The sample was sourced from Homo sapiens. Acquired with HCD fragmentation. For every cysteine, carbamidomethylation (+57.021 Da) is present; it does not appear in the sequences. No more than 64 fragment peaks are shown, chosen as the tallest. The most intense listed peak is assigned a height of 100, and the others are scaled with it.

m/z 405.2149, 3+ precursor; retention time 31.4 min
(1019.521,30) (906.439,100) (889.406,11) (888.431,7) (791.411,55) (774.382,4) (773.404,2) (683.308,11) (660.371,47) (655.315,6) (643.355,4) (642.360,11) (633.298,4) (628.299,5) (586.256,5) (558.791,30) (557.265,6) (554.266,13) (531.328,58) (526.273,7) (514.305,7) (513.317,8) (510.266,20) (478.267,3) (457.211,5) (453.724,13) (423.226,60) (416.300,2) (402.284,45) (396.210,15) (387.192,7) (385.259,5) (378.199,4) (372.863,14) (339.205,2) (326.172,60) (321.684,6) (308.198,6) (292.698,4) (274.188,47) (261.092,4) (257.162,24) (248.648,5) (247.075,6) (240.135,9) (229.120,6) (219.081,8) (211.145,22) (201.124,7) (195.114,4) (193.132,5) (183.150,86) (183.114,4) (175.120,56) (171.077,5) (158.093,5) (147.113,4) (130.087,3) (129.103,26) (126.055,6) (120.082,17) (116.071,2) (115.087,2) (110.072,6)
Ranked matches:
* PPLDMEEKVR [confident]
Modifications: none; Elemental formula: C52H88N14O17S; Monoisotopic mass: 1212.6173 Da; Precursor mass error: +4.6 ppm; Bonds covered: 9 of 9; Protein: Serine/threonine-protein phosphatase 6 regulatory subunit 2 (PPP6R2, O75170); Taxon: Homo sapiens; Residues whose order the peaks leave open: none
Peaks accounted for:
(1019.521,30)[y8] (906.439,100)[y7] (889.406,11)[y7-NH3] (888.431,7)[y7-H2O] (791.411,55)[y6] (774.382,4)[y6-NH3] (773.404,2)[y6-H2O] (683.308,11)[b6] (660.371,47)[y5] (655.315,6)[a6] (643.355,4)[?] (642.360,11)[y5-H2O] (633.298,4)[?] (628.299,5)[?] (586.256,5)[PLDME internal] (558.791,30)[y9^2] (557.265,6)[?] (554.266,13)[b5] (531.328,58)[y4] (526.273,7)[a5] (514.305,7)[y4-NH3] (513.317,8)[y4-H2O] (510.266,20)[y8^2] (478.267,3)[?] (457.211,5)[PLDM internal] (453.724,13)[y7^2] (423.226,60)[b4] (416.300,2)[?] (402.284,45)[y3] (396.210,15)[y6^2] (387.192,7)[EEK internal] (385.259,5)[y3-NH3] (378.199,4)[?] (372.863,14)[y9^3] (339.205,2)[?] (326.172,60)[PLD internal] (321.684,6)[y5-H2O^2] (308.198,6)[b3] (292.698,4)[?] (274.188,47)[y2] (261.092,4)[ME internal] (257.162,24)[y2-NH3] (248.648,5)[?] (247.075,6)[DM internal] (240.135,9)[?] (229.120,6)[LD internal] (219.081,8)[DM-CO internal] (211.145,22)[PL internal] (201.124,7)[LD-CO internal] (195.114,4)[b2] (193.132,5)[y3-NH3^2] (183.150,86)[PL-CO internal] (183.114,4)[?] (175.120,56)[y1] (171.077,5)[?] (158.093,5)[y1-NH3] (147.113,4)[?] (130.087,3)[?] (129.103,26)[?] (126.055,6)[?] (120.082,17)[?] (116.071,2)[?] (115.087,2)[?] (110.072,6)[?]